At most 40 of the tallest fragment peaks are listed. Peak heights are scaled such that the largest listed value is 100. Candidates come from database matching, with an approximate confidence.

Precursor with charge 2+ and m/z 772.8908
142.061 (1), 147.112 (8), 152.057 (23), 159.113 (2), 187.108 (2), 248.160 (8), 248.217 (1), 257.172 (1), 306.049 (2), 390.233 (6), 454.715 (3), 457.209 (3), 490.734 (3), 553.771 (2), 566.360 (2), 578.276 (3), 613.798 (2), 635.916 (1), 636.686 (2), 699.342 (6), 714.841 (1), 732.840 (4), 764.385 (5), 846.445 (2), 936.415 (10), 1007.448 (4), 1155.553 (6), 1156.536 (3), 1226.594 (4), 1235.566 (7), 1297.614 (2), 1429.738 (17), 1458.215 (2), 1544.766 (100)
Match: DGQRIEPMLDAATK
Estimated probability: 0.99
Close rivals: none
Elemental formula: C64H109N19O23S; Calculated monoisotopic mass: 1543.7664 Da; Precursor mass error: +0.4 ppm; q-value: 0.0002; Species: Caenorhabditis elegans; Neutral mass: 1543.767 Da
Fragment ions: 147.112 = y1, 248.160 = y2, 390.233 = y4, 457.209 = b4, 578.276 = b10^2, 613.798 = b11^2, 699.342 = b6, 764.385 = p-17^2, 846.445 = y8, 1155.553 = b10, 1226.594 = b11, 1297.614 = b12, 1429.738 = y13, 1544.766 = p

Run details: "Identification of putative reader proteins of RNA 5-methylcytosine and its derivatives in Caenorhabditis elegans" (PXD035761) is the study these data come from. Source species: Caenorhabditis elegans. Recorded for this sample: material: whole worm lysate, RNA bait pulldown; time: gravid adult; medium: NGM plates with E. coli HB101. The enzyme used for digestion was trypsin. The instrument used was Q Exactive. Charge deconvolution was applied to those fragments whose charge was readable.